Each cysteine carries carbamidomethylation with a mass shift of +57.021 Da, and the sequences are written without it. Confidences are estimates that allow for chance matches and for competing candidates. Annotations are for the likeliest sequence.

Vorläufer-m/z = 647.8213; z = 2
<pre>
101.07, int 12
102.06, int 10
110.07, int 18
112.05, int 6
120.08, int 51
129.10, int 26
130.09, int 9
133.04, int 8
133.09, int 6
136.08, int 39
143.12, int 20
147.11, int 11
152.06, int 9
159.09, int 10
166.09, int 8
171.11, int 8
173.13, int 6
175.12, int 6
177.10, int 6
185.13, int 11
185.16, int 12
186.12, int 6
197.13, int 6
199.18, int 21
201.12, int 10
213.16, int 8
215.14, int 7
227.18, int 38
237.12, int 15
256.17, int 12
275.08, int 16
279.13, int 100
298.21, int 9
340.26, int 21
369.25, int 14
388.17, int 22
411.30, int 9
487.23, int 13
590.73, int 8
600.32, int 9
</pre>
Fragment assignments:
279.13 y2
275.08 b2
388.17 b3
487.23 b4
600.32 b5
133.04 imm. C(cam)
136.08 imm. Y
Top candidate: NCIVLIDSTPY [0.99]
Mods: only the fixed ones | Chemical formula: C57H91N13O19S | Mass error: +0.4 ppm | Explained intensity: 32% | Backbone bonds with an ion: 5 of 10 | Source protein: Small ribosomal subunit protein eS8 (Rps8, P62242) | Location: 99-109 | Species: Mus musculus | Neutral mass: 1293.628 Da | Peptide ends: one end was not made by the enzyme | Order not shown by the fragments: N1-C2, I6-T9, P10-Y11

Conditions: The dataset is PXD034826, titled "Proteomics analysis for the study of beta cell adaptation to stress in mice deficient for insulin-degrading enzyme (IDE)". Taxonomy: Mus musculus. Recorded for this sample: strain: NOD; material: pancreatic islets. Enzymatic digestion was performed using trypsin. Acquired on timsTOF. Note that fragments of known charge are reported as if singly charged.